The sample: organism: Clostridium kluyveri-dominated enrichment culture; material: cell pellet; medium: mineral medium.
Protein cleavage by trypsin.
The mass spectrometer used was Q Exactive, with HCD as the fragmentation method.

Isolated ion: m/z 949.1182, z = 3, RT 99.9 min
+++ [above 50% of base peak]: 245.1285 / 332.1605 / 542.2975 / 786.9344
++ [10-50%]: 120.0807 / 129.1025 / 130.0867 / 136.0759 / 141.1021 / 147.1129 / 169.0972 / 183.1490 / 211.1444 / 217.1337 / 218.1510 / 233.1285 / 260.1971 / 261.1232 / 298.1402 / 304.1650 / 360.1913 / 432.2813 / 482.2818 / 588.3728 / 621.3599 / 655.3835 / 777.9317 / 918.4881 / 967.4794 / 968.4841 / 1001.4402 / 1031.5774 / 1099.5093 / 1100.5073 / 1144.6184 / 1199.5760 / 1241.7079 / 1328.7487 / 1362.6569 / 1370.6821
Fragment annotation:
- y1-H2O, 129.1025
- y1, 147.1129
- y12, 1370.6821
- F immonium, 120.0807
- y2, 260.1971
- y1-NH3, 130.0867
Call: EAFGGIEAASSSAPAEPEDNEDVQAIIK (60%)